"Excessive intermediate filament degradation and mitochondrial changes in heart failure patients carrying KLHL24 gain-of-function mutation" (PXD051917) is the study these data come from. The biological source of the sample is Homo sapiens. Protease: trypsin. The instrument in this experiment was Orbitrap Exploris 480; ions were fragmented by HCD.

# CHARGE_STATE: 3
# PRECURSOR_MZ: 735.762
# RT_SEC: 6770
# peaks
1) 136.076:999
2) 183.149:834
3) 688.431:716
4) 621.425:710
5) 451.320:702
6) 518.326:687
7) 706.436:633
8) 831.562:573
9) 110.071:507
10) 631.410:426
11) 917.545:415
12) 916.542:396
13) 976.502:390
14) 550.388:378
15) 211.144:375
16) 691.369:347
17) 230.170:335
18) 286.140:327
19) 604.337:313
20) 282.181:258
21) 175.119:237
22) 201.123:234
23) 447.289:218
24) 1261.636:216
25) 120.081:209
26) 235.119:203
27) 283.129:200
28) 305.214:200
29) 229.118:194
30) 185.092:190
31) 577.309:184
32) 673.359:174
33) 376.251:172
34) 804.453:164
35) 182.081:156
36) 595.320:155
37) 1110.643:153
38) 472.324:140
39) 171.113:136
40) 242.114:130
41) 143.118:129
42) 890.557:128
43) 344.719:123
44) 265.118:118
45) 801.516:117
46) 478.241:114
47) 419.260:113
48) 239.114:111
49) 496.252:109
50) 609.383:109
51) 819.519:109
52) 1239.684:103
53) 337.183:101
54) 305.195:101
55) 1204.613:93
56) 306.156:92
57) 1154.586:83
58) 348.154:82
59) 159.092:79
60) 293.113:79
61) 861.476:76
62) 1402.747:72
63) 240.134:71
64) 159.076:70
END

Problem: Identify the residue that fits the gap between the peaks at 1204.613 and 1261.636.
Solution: Here the gap is 57.023, a match for glycine (G) with its residue mass of 57.021.

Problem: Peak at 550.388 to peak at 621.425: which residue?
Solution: Observed 71.037, residue mass 71.037, matched to alanine (A).

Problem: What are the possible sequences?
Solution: (+304.21)-NGQSLGDLDGIPIAVK(+304.21) (99%)

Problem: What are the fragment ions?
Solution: 621.43 (y3), 451.32 (y1), 831.56 (y5), 976.50 (b7), 550.39 (y2), 691.37 (b4), 286.14 (LGD internal), 604.34 (b3), 282.18 (PIA internal), 1261.64 (b10), 305.21 (intact tag), 673.36 (b4-H2O), 804.45 (b5), 419.26 (b1), 1204.61 (b9), 861.48 (b6)

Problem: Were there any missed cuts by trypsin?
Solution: No, none.

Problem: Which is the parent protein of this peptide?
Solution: Glutamyl-tRNA(Gln) amidotransferase subunit A, mitochondrial (QRSL1, Q9H0R6), residues 61 to 76.